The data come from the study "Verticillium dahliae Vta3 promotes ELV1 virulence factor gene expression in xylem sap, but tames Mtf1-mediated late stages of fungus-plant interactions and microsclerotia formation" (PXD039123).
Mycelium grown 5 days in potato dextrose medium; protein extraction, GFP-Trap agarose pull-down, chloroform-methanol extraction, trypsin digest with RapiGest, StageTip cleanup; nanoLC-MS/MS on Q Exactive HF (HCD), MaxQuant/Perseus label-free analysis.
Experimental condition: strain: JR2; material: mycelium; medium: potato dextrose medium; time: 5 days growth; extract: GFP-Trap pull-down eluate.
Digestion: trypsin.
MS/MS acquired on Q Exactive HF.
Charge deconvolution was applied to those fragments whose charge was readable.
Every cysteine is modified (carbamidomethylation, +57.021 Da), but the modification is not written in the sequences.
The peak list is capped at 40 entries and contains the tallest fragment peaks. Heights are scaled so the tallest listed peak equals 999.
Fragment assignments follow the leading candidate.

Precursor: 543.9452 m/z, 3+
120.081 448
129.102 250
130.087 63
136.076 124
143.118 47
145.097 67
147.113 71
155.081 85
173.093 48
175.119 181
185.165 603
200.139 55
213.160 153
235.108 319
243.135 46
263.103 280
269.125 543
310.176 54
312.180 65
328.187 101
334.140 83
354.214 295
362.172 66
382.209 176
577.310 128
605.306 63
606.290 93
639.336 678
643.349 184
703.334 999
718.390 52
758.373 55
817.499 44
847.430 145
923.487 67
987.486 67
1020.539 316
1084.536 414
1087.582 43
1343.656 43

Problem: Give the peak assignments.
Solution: y1 175.119; y2 312.180; y5 703.334; y8 987.486; y9 1084.536; b2 213.160; b3 328.187; b6 643.349; y5-CH4SO 639.336; y8-CH4SO 923.487; y9-CH4SO 1020.539; b3-H2O 310.176; a2 185.165; internal PG 155.081; internal DF-CO 235.108; internal DF 263.103; internal PGN 269.125; internal DFA 334.140; internal VDF 362.172; internal PGNI 382.209; Imm-F 120.081

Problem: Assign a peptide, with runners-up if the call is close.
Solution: IVDFAPGNIPFM[+15.9949]HR
Estimated confidence: almost certain, 99%

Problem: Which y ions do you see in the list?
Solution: y1, y2, y5, y8 and y9.